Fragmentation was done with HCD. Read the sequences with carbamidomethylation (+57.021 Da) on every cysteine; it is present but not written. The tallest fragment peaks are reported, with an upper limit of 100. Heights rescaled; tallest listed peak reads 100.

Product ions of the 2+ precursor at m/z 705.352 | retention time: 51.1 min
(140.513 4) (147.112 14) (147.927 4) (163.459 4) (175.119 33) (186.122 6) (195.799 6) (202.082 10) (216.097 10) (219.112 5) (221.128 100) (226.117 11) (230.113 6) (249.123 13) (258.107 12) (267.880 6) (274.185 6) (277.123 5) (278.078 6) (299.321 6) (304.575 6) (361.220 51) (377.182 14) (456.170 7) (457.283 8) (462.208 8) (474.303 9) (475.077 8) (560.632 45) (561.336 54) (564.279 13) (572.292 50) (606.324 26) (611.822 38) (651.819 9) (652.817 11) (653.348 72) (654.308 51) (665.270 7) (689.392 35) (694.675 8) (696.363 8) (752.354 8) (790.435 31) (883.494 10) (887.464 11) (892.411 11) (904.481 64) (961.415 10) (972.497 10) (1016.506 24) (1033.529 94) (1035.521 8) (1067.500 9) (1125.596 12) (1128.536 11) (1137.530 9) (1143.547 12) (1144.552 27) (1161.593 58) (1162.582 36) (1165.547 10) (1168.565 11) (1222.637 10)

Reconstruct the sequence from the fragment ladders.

With m/z 705.352 and charge 2+, the precursor has a neutral mass of 1408.689 Da.

y ions: C-terminus first, starting mass water plus a proton (19.018):
y1 175.119: +156.101 = R
y2 274.185: +99.066 = V
y3 361.220: +87.035 = S
y4 474.303: +113.083 = L/I
y5 561.336: +87.033 = S
y6 689.392: +128.056 = Q
y7 790.435: +101.043 = T
y8 904.481: +114.046 = N
y9 1033.529: +129.048 = E
y10 1161.593: +128.064 = Q
Final y -> MH+: 248.10 = perhaps F + T (order unknown)

Series: b; read from: N-terminus; start: a proton (1.007):
b2 249.123: +248.116 = perhaps F + T (order unknown)
b3 377.182: +128.059 = Q

Together the steps give [248.116]QENTQSLSVR, with each open stretch written as its mass. L is written for L/I.

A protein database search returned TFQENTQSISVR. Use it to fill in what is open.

248.116 = TF (calculated 248.116)
The whole peptide comes to 1408.695 Da, against 1408.689 measured.

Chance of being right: 99%
Annotated peaks:
a2 221.128
y9 1033.529
y8 904.481
y10 1161.593
y5 561.336
y3 361.220
y10-H2O^2 572.292
y6 689.392
y1 175.119
y7 790.435
y10-NH3 1144.552
y9-NH3 1016.506
b3 377.182
b2 249.123
QE internal 258.107
y8-NH3 887.464
NT internal 216.097
y4 474.303
y4-NH3 457.283
y2 274.185
TQ internal 230.113